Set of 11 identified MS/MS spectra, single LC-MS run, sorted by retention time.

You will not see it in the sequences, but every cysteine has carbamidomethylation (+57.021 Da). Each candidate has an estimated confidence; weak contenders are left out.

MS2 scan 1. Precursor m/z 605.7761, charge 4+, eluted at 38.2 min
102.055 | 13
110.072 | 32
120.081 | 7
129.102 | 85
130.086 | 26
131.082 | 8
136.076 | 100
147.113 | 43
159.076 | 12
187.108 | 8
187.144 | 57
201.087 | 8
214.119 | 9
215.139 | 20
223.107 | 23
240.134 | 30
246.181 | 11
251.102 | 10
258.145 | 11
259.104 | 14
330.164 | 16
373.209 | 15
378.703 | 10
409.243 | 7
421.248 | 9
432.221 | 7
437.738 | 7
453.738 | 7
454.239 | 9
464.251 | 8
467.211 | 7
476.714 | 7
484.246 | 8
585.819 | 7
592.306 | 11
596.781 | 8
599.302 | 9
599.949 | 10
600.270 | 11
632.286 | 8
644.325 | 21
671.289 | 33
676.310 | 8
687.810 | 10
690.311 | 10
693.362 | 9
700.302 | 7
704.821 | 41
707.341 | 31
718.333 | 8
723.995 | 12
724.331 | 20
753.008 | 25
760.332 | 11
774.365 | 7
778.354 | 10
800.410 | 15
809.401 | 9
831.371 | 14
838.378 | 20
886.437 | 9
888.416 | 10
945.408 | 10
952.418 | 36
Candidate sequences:
1) YSTAARHYAHTDCPGHADYVK, probability 90%
Molecular formula: C105H150N32O33S
Theoretical neutral mass: 2419.0764 Da
Precursor mass error: -0.4 ppm
Bond coverage: 9 of 20
Source protein: Elongation factor Tu, mitochondrial (TUFM, P49411)
Peak labels:
110.072 imm H
129.102 y1-H2O
130.086 y1-NH3
136.076 imm Y
147.113 y1
223.107 a2
246.181 y2
251.102 b2
409.243 y3
467.211 y12(3+)
671.289 b18(3+)
687.810 b12(2+)
690.311 y18(3+)
700.302 y12(2+)
723.995 y19(3+)
724.331 y19(3+)+i
753.008 y20(3+)
886.437 y8

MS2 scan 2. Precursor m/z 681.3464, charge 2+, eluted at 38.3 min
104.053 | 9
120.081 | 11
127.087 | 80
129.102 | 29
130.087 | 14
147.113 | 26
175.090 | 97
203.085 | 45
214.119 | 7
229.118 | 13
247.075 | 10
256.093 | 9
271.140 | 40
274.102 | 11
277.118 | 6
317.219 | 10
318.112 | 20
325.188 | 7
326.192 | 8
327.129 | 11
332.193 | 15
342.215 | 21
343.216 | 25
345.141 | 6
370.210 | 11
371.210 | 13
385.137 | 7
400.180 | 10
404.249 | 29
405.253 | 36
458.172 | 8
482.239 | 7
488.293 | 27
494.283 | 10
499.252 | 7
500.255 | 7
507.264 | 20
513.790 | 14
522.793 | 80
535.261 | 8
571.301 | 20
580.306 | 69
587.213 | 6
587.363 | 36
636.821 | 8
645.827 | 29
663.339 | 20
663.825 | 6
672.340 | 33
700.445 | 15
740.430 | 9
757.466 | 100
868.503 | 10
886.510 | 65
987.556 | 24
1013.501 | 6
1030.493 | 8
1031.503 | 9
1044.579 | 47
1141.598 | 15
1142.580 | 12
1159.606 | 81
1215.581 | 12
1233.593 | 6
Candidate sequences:
1) AMDGTEGLVRGQK, probability 99%
Molecular formula: C55H96N18O20S
Theoretical neutral mass: 1360.6769 Da
Precursor mass error: +1.0 ppm
Bond coverage: 11 of 12
Source protein: ATP synthase F(1) complex subunit beta, mitochondrial (ATP5F1B, P06576)
Peak labels:
104.053 imm M
129.102 y1-H2O
130.087 y1-NH3
147.113 y1
175.090 a2
203.085 b2
247.075 int(MD)
256.093 int(DGT-H2O)
274.102 int(DGT)
318.112 b3
332.193 y3
342.215 y6-NH3(2+)
345.141 int(GTEG)
458.172 b5-H2O
488.293 y4
494.283 y9(2+)
513.790 y10-H2O(2+)
522.793 y10(2+)
535.261 b11-H2O(2+)
571.301 y11-H2O(2+)
580.306 y11(2+)
587.213 b6-H2O
587.363 y5
636.821 y12-H2O(2+)
645.827 y12(2+)
672.340 p-H2O(2+)
700.445 y6
757.466 y7
868.503 y8-H2O
886.510 y8
987.556 y9
1030.493 b10
1031.503 b10+i
1044.579 y10
1141.598 y11-H2O
1142.580 y11-NH3
1159.606 y11
1215.581 b12

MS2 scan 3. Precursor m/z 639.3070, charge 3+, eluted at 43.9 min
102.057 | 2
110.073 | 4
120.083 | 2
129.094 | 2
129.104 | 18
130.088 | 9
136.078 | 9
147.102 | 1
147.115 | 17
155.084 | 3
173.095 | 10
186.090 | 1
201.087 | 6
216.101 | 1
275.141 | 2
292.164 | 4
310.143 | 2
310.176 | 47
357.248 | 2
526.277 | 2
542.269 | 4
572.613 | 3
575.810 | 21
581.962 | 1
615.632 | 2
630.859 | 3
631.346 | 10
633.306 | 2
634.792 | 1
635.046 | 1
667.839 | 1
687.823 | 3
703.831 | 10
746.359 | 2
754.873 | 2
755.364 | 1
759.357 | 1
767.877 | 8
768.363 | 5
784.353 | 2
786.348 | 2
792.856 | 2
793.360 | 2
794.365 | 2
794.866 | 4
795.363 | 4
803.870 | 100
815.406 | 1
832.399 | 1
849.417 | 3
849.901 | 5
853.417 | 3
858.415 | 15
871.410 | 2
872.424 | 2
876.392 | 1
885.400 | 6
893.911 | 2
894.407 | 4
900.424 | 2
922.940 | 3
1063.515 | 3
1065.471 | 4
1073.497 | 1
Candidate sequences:
1) AEGQRPGFGYGGRASDYK, probability 99%
Molecular formula: C83H122N26O27
Theoretical neutral mass: 1914.8973 Da
Precursor mass error: +1.0 ppm
Bond coverage: 9 of 17
Source protein: Myelin basic protein (MBP, P02686)
Peak labels:
120.083 imm F
130.088 y1-NH3
136.078 imm Y
147.115 y1
173.095 a2
201.087 b2
292.164 y2-H2O
310.176 y2
542.269 b5
572.613 y16(3+)
615.632 y17(3+)
633.306 p-H2O(3+)
687.823 y13(2+)
746.359 b15(2+)
794.866 b16-H2O(2+)
795.363 b16-NH3(2+)
803.870 b16(2+)
849.417 y16-H2O(2+)
849.901 y16-NH3(2+)
853.417 y8
858.415 y16(2+)
876.392 b17-H2O(2+)
885.400 b17(2+)
900.424 b9
922.940 y17(2+)
1073.497 y10

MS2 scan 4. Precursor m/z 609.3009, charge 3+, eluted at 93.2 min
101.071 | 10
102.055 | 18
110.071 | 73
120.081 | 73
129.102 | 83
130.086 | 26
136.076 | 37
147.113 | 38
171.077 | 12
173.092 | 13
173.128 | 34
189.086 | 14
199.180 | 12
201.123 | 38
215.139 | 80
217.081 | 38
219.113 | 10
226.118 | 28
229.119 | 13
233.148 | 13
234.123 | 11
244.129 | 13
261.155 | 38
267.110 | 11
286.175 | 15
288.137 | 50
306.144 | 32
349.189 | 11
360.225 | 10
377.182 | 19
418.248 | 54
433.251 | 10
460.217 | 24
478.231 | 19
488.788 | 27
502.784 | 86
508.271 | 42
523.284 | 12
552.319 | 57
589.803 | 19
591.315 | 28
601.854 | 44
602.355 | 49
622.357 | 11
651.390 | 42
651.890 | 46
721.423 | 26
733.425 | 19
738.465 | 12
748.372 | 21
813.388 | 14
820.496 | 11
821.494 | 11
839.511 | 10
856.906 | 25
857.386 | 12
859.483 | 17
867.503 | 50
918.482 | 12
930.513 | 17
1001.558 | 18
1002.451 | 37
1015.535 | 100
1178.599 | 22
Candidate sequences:
1) LSGGTTMYPGIADRMQK, probability 90%
Molecular formula: C77H128N22O25S2
Theoretical neutral mass: 1824.8862 Da
Precursor mass error: -2.9 ppm
Bond coverage: 7 of 16
Peak labels:
101.071 imm Q
129.102 y1-H2O
130.086 y1-NH3
136.076 imm Y
147.113 y1
173.128 a2
201.123 b2
508.271 y9(2+)
589.803 y10(2+)
748.372 y6
813.388 y15(2+)
856.906 y16(2+)
918.482 y8
1015.535 y9
1178.599 y10

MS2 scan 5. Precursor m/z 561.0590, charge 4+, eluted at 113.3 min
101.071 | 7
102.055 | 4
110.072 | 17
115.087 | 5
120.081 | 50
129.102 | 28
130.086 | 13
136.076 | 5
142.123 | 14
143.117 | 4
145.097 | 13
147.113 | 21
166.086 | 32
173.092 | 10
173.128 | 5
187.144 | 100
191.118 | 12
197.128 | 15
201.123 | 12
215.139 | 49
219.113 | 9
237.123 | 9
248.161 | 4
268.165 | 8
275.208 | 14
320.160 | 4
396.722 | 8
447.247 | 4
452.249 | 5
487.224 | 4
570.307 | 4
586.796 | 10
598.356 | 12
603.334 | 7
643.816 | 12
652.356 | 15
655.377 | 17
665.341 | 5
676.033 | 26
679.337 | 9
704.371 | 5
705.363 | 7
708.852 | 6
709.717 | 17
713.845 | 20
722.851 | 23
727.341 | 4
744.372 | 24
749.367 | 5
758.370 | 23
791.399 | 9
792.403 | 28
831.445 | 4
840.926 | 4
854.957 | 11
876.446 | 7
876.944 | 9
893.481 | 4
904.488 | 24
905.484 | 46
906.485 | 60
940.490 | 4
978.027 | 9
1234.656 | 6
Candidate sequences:
1) ITAFVVERGFGGITHGPPEKK with an M+1 precursor, probability 99%
Molecular formula: C103H162N28O28
Theoretical neutral mass: 2239.2113 Da
Bond coverage: 12 of 20
Source protein: Very long-chain specific acyl-CoA dehydrogenase, mitochondrial (ACADVL, P49748)
Peak labels:
102.055 imm E
110.072 imm H
120.081 imm F
129.102 y1-H2O
130.086 y1-NH3
145.097 int(TA-CO)
147.113 y1
173.092 int(TA)
187.144 a2
191.118 int(AF-CO)
197.128 b2-H2O
215.139 b2
219.113 int(AF)
268.165 b3-H2O
275.208 y2
320.160 int(TAF)
396.722 y7(2+)
447.247 y8(2+)
452.249 int(PPEK)
570.307 y16(3+)
598.356 y5
603.334 y17(3+)
652.356 y18(3+)
655.377 y6
676.033 y19(3+)
709.717 y20(3+)
854.957 y16(2+)
893.481 y8
904.488 y17(2+)
978.027 y18(2+)
1234.656 b12

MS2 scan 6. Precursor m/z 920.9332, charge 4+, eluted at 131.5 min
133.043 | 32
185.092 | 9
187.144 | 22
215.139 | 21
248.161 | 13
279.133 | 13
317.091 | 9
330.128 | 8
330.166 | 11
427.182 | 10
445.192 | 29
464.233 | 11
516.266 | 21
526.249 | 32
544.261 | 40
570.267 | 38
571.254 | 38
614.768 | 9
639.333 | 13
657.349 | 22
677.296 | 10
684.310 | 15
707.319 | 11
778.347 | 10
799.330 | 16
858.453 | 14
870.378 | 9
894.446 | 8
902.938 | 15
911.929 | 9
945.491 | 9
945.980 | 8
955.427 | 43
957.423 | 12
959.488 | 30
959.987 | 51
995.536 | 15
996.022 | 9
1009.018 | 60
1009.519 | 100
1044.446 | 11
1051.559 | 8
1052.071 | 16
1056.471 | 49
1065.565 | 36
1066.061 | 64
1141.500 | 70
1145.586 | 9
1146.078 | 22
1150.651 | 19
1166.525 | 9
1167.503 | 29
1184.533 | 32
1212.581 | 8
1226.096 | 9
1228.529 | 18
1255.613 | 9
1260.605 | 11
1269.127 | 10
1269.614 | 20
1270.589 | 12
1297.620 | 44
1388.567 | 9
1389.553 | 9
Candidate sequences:
1) MTRILQDSLGGNCRTTIVICCSPSSYNESETK with an M+3 precursor, probability 90%
Molecular formula: C149H249N45O55S4
Theoretical neutral mass: 3676.6954 Da
Bond coverage: 15 of 31
Source protein: Kinesin-1 heavy chain (KIF5B, P33176)
Peak labels:
133.043 imm C(cam)
248.161 y2
427.182 y7-NH3(2+)
464.233 y4
571.254 y10(2+)
614.768 y11(2+)
707.319 y6
858.453 b7
870.378 y7
894.446 b16-NH3(2+)
902.938 b16(2+)
945.491 b8
957.423 y8
959.488 b17(2+)
959.987 b17(2+)+i
1009.018 b18(2+)
1009.519 b18(2+)+i
1044.446 y9
1065.565 b19(2+)
1066.061 b19(2+)+i
1141.500 y10
1145.586 b20(2+)
1146.078 b20(2+)+i
1228.529 y11
1260.605 b22-NH3(2+)
1269.127 b22(2+)
1269.614 b12-NH3
1388.567 y12

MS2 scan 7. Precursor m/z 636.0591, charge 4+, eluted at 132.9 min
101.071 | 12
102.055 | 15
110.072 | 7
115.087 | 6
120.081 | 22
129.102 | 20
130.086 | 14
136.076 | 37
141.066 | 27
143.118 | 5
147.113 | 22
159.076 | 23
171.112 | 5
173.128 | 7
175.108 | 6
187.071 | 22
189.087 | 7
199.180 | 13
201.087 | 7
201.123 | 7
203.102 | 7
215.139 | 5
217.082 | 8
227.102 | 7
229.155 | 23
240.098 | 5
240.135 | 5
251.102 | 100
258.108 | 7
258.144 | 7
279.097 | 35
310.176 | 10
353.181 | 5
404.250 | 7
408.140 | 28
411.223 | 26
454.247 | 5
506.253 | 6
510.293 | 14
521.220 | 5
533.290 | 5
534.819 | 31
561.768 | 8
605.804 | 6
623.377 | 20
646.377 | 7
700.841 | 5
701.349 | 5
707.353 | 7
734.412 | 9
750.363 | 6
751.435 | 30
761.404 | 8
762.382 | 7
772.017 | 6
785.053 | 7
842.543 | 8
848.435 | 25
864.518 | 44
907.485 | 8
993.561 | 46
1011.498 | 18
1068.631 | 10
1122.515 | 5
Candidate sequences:
1) ADSEQLARSIAEEQYSDLEKEK with an M+2 precursor, probability 90%
Molecular formula: C106H171N29O43
Theoretical neutral mass: 2538.2086 Da
Bond coverage: 9 of 21
Source protein: Rho-associated protein kinase 2 (ROCK2, O75116)
Peak labels:
101.071 imm Q
102.055 imm E
129.102 y1-H2O
130.086 y1-NH3
136.076 imm Y
147.113 y1
159.076 a2
187.071 b2
258.144 y2-H2O
404.250 y3
506.253 y8(2+)
533.290 y4
561.768 y9-NH3(2+)
646.377 y5
700.841 b13(2+)
701.349 b13(2+)+i
761.404 y6
785.053 y20(3+)
848.435 y7
1011.498 y8

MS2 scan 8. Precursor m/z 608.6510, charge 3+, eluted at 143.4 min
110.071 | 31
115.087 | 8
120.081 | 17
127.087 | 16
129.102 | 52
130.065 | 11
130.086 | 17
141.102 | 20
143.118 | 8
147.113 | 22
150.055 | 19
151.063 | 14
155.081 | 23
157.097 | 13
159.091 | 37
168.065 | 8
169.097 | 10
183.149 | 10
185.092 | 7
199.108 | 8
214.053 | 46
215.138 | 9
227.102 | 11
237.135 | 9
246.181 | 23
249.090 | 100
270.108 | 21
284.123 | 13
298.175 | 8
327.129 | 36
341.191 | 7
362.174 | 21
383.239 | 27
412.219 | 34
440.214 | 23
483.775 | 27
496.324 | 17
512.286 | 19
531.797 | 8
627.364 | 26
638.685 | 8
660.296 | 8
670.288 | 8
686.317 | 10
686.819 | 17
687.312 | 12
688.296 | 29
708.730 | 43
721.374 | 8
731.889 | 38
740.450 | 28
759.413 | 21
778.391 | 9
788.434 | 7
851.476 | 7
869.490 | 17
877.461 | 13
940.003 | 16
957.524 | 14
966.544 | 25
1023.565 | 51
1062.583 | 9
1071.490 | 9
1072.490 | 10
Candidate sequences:
1) TM[Oxidation]IPGDGIGPELMLHVK, probability 99%
Molecular formula: C80H134N20O24S2
Theoretical neutral mass: 1822.9321 Da
Precursor mass error: -0.5 ppm
Bond coverage: 12 of 16
Source protein: Isocitrate dehydrogenase [NAD] subunit gamma, mitochondrial (IDH3G, P51553)
Peak labels:
110.071 imm H
127.087 int(PG-CO)
129.102 y1-H2O
130.086 y1-NH3
147.113 y1
155.081 int(PG)
185.092 b2-CH4SO
199.108 int(PE-CO)
227.102 int(PE)
237.135 int(HV)
246.181 y2
249.090 b2
270.108 int(PGD)
284.123 int(GPE)
298.175 b3-CH4SO
327.129 int(PGDG)
362.174 b3
383.239 y3
440.214 int(PGDGI)
483.775 y8(2+)
496.324 y4
512.286 y9(2+)
627.364 y5
670.288 b7-H2O
688.296 b7
721.374 int(PELMLH)
731.889 y14(2+)
740.450 y6
788.434 y15(2+)
851.476 y7-H2O
869.490 y7
966.544 y8
1023.565 y9

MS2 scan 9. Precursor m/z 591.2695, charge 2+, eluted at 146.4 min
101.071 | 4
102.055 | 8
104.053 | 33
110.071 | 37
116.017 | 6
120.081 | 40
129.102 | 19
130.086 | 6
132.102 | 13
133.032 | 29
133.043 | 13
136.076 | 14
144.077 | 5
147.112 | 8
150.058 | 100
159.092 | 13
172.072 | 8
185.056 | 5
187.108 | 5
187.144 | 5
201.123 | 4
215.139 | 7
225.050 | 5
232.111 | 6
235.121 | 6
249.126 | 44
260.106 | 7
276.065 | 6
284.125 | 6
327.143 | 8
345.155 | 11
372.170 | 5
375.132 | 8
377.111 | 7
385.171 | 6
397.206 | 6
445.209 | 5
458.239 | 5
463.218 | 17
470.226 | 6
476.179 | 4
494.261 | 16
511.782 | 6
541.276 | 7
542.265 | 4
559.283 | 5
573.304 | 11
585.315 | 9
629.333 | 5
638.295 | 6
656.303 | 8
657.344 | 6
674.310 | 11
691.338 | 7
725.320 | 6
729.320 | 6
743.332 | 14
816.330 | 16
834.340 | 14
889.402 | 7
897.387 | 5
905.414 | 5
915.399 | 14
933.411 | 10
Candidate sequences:
1) WGTLTDCVVM, probability 99%
Molecular formula: C51H80N12O16S2
Theoretical neutral mass: 1180.5257 Da
Precursor mass error: -1.0 ppm
Bond coverage: 7 of 9
Peak labels:
104.053 imm M
133.043 imm C(cam)
150.058 y1
159.092 imm W
187.144 int(TL-CO)
215.139 int(TL)
232.111 int(CV-CO)
249.126 y2
260.106 int(CV)
276.065 int(DC)
327.143 b3-H2O
345.155 b3
375.132 int(DCV)
377.111 int(TDC)
458.239 b4
476.179 int(TDCV)
541.276 b5-H2O
559.283 b5
656.303 b6-H2O
674.310 b6
816.330 b7-H2O
834.340 b7
905.414 a8
915.399 b8-H2O
933.411 b8

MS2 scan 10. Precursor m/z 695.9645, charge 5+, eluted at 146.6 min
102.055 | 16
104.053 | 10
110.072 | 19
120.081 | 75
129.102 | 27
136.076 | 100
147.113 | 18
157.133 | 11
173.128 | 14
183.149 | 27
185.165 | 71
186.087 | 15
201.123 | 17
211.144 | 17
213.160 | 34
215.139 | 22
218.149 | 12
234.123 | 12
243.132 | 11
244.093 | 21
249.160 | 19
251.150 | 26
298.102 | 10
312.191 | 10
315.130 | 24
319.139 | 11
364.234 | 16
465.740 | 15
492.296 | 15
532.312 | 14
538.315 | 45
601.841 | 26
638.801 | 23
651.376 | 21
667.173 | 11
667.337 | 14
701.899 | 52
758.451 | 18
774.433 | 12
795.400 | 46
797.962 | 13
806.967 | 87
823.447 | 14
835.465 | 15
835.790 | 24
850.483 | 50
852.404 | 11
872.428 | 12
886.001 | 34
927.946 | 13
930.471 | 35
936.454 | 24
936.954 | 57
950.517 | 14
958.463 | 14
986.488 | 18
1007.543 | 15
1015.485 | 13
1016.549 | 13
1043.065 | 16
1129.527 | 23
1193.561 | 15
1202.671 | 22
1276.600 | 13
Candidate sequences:
1) LHLQSTDYGNFLANEASPLTVSVIDDRLKEK with an M+2 precursor, probability 99%
Molecular formula: C153H245N41O51
Theoretical neutral mass: 3472.7838 Da
Bond coverage: 19 of 30
Source protein: V-type proton ATPase subunit d 1 (ATP6V0D1, P61421)
Peak labels:
102.055 imm E
110.072 imm H
120.081 imm F
129.102 y1-H2O
136.076 imm Y
147.113 y1
173.128 int(TV-CO)
183.149 int(PL-CO)
185.165 int(VI-CO)
186.087 int(AN)
201.123 int(TV)
211.144 int(PL)
213.160 int(VI)
215.139 int(LT)
244.093 int(NE)
251.150 b2
312.191 int(PLT)
315.130 int(ANE)
319.139 int(GNF)
364.234 b3
492.296 b4
538.315 y14(3+)
601.841 y10(2+)
638.801 b11(2+)
651.376 y11(2+)
701.899 y12(2+)
795.400 b7
797.962 y14-H2O(2+)
806.967 y14(2+)
850.483 y15(2+)
852.404 b15(2+)
886.001 y16(2+)
930.471 a8
950.517 y17(2+)
958.463 b8
986.488 b27(3+)
1007.543 y18(2+)
1015.485 b9
1043.065 y19(2+)
1129.527 b10
1202.671 y10
1276.600 b11

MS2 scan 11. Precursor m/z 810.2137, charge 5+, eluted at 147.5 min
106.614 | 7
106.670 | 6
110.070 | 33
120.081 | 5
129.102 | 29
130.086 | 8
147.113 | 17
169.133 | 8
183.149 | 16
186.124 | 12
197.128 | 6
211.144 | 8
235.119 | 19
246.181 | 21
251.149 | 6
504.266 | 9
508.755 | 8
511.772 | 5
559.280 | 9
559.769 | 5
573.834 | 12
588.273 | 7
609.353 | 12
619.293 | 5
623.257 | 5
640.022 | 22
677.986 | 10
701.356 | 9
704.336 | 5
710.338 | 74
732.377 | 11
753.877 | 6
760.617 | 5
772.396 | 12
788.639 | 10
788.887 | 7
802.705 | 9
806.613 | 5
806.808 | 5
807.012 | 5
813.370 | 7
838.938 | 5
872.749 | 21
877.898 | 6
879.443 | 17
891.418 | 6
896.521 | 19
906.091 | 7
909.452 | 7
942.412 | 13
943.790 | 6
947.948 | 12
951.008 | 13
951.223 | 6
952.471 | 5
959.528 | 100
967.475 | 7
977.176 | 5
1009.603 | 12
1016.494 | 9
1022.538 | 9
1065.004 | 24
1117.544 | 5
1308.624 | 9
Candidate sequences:
1) KLNQALLDLHALGSARTDPHLCDFLETHFLDEEVK with an M+1 precursor, probability 99%
Molecular formula: C179H281N49O56S
Theoretical neutral mass: 4045.0368 Da
Bond coverage: 17 of 34
Source protein: Ferritin light chain (FTL, P02792)
Peak labels:
110.070 imm H
120.081 imm F
129.102 y1-H2O
130.086 y1-NH3
147.113 y1
235.119 int(PH)
246.181 y2
251.149 int(LH)
504.266 y4
508.755 y8(2+)
559.280 y9(2+)
573.834 b10(2+)
609.353 b11(2+)
619.293 y5
623.257 int(PHLCD)
640.022 b18(3+)
677.986 y16(3+)
710.338 y17(3+)
732.377 y6
753.877 y12(2+)
806.613 p-NH3(5+)
806.808 p-NH3(5+)+i
807.012 p-NH3(5+)+2i
879.443 y7
896.521 b8
906.091 y23(3+)
943.790 y24(3+)
947.948 y15(2+)
951.008 b18-NH3(2+)
959.528 b18(2+)
967.475 y25(3+)
977.176 b26(3+)
1009.603 b9
1016.494 y8
1065.004 y17(2+)
1117.544 y9

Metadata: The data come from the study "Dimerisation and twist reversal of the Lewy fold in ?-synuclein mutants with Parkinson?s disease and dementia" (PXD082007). Organism(s): Homo sapiens. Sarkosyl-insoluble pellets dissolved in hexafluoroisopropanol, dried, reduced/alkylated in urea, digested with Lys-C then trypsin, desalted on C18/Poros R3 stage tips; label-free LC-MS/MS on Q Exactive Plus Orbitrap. Experimental condition: material: brain; extract: sarkosyl-insoluble fraction; method: label-free LC-MS/MS, Q Exactive Plus. The protein sample was treated with trypsin for digestion. Ion dissociation was performed by HCD.